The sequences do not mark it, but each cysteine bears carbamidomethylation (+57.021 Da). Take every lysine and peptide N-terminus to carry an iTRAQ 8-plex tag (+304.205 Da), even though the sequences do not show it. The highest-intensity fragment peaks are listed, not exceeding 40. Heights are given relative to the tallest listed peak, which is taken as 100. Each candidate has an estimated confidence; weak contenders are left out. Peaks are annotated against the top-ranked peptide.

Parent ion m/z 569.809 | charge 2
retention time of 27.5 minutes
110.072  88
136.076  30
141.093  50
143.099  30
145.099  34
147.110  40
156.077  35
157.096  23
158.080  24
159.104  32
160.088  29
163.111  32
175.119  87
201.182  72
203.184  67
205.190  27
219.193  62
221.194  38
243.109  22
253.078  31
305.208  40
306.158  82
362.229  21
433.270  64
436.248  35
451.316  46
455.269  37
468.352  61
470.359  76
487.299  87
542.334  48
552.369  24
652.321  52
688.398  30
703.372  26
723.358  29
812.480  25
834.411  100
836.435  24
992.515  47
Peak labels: [(175.119, "y(1) +R"), (487.299, "y(4) +ALQ"), (703.372, "y(6) +TD"), (436.248, "b(1) +M"), (652.321, "b(3) +TD"), (723.358, "b(4) +A"), (836.435, "b(5) +L"), (305.208, "cleaved tag")]
Peptide call: MTDALQR
Match probability: 0.95
Modifications: only the fixed ones
Theoretical neutral mass: 1137.6119 Da
Bonds covered: 5 of 6
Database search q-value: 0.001
Protein match: CTLU (A0A6B9D0F3)
Residues: 154-160
Measured neutral mass: 1137.603 Da
Termini: one end was not made by the enzyme

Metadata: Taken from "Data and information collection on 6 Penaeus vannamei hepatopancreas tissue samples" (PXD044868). Taxon: Penaeus vannamei. Experimental condition: material: hepatopancreas; treatment: white spot syndrome virus infection; time: 12 h post infection. Digested with trypsin. The peptides were measured on Q Exactive HF.